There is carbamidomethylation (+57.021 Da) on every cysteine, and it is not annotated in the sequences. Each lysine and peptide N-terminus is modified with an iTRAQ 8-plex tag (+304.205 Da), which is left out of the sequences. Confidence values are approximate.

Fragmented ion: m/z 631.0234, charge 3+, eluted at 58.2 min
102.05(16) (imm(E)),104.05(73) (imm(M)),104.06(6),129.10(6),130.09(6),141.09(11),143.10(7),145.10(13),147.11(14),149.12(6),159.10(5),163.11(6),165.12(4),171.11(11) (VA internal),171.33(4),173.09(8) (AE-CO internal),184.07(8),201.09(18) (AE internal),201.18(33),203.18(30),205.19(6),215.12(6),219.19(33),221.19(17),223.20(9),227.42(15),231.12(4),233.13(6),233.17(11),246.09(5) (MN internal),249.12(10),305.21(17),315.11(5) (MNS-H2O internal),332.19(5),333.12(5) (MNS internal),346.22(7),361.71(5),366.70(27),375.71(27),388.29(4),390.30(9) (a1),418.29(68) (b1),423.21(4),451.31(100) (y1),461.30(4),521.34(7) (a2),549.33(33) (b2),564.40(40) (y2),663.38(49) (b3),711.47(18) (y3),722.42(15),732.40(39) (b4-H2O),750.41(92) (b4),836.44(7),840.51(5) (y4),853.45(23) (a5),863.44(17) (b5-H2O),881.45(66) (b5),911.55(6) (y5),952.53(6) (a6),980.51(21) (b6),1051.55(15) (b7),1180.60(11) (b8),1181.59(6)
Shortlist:
1. LMNSMVAEFLK [confident]
Modifications: only the fixed ones
Bonds covered: 10 of 10
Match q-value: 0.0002
Observed mass: 1890.048 Da
Order taken from the database: none

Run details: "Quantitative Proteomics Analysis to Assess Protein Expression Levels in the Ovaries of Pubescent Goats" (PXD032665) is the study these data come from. The sample was obtained from Capra hircus. Recorded for this sample: strain: Anhui white goat; material: ovary; itraq mix: prepubertal and pubertal ovaries. Enzyme used for proteolysis: trypsin. The data come from Q Exactive HF.